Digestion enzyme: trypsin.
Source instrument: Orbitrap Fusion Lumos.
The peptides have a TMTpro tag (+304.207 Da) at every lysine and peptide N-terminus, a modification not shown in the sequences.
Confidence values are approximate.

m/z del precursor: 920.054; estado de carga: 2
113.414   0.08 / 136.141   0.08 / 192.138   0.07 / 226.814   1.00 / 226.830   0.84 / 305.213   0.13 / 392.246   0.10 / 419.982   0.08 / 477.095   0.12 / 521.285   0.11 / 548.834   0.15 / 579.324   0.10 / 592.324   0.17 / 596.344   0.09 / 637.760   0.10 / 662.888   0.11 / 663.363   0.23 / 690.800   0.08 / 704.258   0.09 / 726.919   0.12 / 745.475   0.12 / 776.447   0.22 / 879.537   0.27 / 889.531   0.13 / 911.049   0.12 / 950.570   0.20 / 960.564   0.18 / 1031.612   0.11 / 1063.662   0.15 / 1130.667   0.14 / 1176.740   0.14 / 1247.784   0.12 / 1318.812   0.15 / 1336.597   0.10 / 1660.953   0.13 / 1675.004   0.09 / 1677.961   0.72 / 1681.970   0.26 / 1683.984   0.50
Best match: SEAALLAAVLPNPLR
Assignment confidence: 99%
Modifications: only the fixed ones | Calculated monoisotopic mass: 1838.0950 Da | Intensity explained: 37% | Backbone bonds with an ion: 10 of 14 | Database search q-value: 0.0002 | Order not fixed by the main ion series: P11-R15
Assignments:
879.537 → y8
663.363 → b4
776.447 → b5
950.570 → y9
960.564 → b7
592.324 → b3
1318.812 → y13
1063.662 → y10
1176.740 → y11
1130.667 → b9
305.213 → tag ion
889.531 → b6
911.049 → prec-18^2+
1247.784 → y12
521.285 → b2
1031.612 → b8
579.324 → y5-17
392.246 → b1
596.344 → y5